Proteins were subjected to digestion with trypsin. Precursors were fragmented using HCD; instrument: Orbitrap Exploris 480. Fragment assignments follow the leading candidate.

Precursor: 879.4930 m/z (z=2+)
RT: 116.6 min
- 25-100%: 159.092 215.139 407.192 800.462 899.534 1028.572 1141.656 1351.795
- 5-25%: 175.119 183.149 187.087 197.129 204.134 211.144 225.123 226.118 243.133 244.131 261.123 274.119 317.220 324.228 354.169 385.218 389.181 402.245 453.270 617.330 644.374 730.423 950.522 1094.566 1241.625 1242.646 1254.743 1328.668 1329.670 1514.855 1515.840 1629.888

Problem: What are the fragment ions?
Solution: 175.119 = y1+, 402.245 = y3+, 644.374 = y5+, 800.462 = y7+, 899.534 = y8+, 1028.572 = y9+, 1141.656 = y10+, 1254.743 = y11+, 1351.795 = y12+, 1514.855 = y13+, 1629.888 = y14+, 244.131 = b2+, 407.192 = b3+, 617.330 = b5+, 385.218 = y3-NH3+, 226.118 = b2-H2O+, 389.181 = b3-H2O+, 183.149 = int. PL-CO, 211.144 = int. PL, 215.139 = int. IE-CO, 225.123 = int. IE-H2O, 243.133 = int. IE, 261.123 = int. YP, 324.228 = int. PLI, 453.270 = int. PLIE

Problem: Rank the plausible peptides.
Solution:
1. KDYPLIEVGVLELNR	0.99

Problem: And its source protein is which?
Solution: catalase (katA, Q1LBL8), residues 283 to 297.